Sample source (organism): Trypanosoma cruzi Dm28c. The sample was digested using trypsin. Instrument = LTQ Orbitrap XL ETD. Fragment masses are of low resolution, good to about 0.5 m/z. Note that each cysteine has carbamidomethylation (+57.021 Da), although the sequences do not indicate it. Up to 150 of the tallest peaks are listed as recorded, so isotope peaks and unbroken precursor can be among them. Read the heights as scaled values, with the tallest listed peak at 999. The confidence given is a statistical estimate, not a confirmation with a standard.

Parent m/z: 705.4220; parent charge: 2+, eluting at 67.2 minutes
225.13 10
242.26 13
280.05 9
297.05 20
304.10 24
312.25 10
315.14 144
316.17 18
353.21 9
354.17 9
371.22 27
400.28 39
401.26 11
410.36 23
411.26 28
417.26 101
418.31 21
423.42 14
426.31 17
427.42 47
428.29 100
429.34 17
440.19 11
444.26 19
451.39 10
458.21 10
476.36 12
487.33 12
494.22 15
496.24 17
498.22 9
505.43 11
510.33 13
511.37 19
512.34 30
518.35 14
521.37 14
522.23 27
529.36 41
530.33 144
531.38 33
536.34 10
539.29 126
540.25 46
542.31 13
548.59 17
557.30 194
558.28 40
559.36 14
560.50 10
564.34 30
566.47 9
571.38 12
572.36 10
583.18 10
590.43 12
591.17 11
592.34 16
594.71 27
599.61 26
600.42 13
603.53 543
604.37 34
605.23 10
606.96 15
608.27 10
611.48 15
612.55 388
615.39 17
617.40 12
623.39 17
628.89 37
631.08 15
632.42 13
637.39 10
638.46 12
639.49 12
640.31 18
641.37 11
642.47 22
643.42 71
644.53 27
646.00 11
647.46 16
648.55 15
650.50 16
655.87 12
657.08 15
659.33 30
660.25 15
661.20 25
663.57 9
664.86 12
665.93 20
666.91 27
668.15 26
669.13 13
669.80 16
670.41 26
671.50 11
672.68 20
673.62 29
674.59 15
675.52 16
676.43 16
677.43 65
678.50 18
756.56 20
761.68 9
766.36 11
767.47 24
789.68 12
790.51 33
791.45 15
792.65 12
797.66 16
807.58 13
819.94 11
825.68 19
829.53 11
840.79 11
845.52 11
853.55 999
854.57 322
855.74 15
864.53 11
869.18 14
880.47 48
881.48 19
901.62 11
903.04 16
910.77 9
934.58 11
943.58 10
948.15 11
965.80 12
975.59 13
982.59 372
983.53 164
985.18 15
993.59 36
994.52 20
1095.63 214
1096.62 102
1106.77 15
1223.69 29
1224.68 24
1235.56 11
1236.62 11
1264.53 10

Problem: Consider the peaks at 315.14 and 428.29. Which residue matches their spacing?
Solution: Peak-to-peak difference 113.15; matches leucine or isoleucine (L/I), residue mass 113.08.

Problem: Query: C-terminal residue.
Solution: Arginine (R)

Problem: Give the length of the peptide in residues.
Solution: 12 amino acid residues.

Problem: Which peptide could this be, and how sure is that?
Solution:
1. SVQIEPLLLLER, probability 0.99

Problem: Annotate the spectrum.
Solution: 304.10 y2, 417.26 y3, 530.33 y4, 643.42 y5, 853.55 y7, 427.42 y7^2, 982.59 y8, 1095.63 y9, 1223.69 y10, 612.55 y10^2, 315.14 b3, 428.29 b4, 557.30 b5, 767.47 b7, 880.47 b8, 993.59 b9, 512.34 y4-H2O, 603.53 y10-H2O^2, 410.36 b4-H2O, 411.26 b4-NH3, 539.29 b5-H2O, 529.36 a5, 418.31 y3 isotope, 429.34 b4 isotope, 531.38 y4 isotope, 558.28 b5 isotope, 644.53 y5 isotope, 854.57 y7 isotope, 881.48 b8 isotope, 983.53 y8 isotope, 994.52 b9 isotope, 1096.62 y9 isotope, 1224.68 y10 isotope

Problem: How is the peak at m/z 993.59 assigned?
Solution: m/z 993.59 is identified as b9, representing the first 9 residues (SVQIEPLLL), charge 1+.

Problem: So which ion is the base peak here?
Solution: m/z 853.55 is due to y7, that is, the last 7 residues (PLLLLER), charge 1+.

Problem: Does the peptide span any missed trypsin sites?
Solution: No missed cleavages.

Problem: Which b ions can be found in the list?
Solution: b3, b4, b5, b7, b8 and b9.